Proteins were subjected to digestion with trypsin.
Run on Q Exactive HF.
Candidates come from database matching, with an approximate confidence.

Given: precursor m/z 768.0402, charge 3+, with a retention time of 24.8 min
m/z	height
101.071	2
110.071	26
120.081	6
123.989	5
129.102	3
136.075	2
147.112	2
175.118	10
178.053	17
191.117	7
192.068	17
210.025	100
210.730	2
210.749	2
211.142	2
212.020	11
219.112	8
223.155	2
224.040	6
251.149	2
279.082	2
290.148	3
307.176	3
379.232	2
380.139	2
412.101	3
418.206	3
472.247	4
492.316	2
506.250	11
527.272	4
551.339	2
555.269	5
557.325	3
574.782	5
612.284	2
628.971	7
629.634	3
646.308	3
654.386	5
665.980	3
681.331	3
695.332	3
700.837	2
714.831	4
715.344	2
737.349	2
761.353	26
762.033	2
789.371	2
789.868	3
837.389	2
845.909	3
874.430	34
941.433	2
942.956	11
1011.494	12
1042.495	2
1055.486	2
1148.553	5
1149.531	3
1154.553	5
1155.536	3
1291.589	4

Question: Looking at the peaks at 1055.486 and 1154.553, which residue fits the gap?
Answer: The interval measures 99.067 and matches valine (V), residue mass 99.068.

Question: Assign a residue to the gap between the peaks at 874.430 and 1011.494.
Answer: The residue matching the gap of 137.064 is histidine (H), residue mass 137.059.

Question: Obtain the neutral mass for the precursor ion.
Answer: 2301.099 Da, found by subtracting 1.00728 from the m/z and multiplying the difference by 3.

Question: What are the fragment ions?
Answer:
175.118 y1
761.353 y8
874.430 y9
1011.494 y10
506.250 y10^2
1148.553 y11
574.782 y11^2
681.331 y13^2
789.371 y15^2
845.909 y16^2
1042.495 y20^2
695.332 y20^3
219.112 b2
290.148 b3
418.206 b4
555.269 b5
612.284 b6
941.433 b9
1055.486 b10
1154.553 b11
646.308 b12^2
714.831 b13^2
942.956 b18^2
837.389 y16-NH3^2
191.117 a2
527.272 a5
762.033 parent-H2O^3
223.155 internal HI-CO
251.149 internal HI
101.071 imm. Q
110.071 imm. H
120.081 imm. F
789.868 y15^2+i

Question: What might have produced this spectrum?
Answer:
  AFAQHGLTDNVHHIGSAQAGDR [99%]